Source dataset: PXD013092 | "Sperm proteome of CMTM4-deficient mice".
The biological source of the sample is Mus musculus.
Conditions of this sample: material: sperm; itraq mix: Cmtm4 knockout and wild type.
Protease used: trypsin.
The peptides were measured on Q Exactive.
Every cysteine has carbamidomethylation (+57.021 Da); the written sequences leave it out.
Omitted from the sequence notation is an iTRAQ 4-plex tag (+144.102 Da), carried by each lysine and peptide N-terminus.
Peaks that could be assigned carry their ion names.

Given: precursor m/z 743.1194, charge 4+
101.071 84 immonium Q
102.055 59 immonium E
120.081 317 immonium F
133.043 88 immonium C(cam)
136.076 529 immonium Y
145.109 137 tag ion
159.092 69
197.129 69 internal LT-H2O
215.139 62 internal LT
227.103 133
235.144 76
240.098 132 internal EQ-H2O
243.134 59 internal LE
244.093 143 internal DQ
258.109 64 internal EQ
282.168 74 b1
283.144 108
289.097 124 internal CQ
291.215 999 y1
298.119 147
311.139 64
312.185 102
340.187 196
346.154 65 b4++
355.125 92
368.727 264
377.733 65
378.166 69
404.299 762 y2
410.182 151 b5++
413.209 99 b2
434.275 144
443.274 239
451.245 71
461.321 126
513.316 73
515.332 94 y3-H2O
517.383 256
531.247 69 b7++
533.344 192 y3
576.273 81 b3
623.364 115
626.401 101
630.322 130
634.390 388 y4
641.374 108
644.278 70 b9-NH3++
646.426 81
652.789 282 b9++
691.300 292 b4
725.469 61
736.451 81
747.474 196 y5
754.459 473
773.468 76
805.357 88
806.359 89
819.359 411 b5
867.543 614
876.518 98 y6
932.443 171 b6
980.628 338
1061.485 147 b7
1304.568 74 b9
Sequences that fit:
- HMYDQLEQDFLLCQQELTELK	high
Modified residues: only the fixed ones
Formula: C125[13C]6H205N31[15N]2O41S2
Mass error: -2.3 ppm
Share of listed intensity explained: 59%
Bond coverage: 14 of 20
Protein: Coiled-coil domain-containing protein 136 (Ccdc136, Q3TVA9)
Location: 498-518
Protein's organism: Mus musculus
Stretches of unproven order: Q8-D9, F10-Q15